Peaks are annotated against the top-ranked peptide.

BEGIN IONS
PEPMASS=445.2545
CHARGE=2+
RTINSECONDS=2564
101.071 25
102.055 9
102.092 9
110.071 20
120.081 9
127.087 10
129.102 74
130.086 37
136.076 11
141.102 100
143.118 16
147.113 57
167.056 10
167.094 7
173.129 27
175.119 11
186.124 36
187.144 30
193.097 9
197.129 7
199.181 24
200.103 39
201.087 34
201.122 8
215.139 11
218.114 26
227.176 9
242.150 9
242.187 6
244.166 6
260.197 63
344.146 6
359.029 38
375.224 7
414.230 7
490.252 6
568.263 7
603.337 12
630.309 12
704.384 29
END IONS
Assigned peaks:
129.10  y1-H2O
130.09  y1-NH3
147.11  y1
186.12  b1
242.19  y2-H2O
260.20  y2
344.15  int IDD
375.22  y3
490.25  y4
603.34  y5
630.31  b5
704.38  y6
Candidate sequences:
* (cam)-KTIDDLK (fairly confident)
Molecular formula: C38H68N10O14; Theoretical neutral mass: 888.4916 Da; Observed mass: 888.494 Da

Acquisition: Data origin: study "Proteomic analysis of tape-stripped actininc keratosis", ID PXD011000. Organism: Homo sapiens. Recorded for this sample: material: skin stratum corneum (tape strip); clinical group: actinic keratosis lesion. Digestion was done with trypsin. Data were collected with HCD fragmentation on Q Exactive.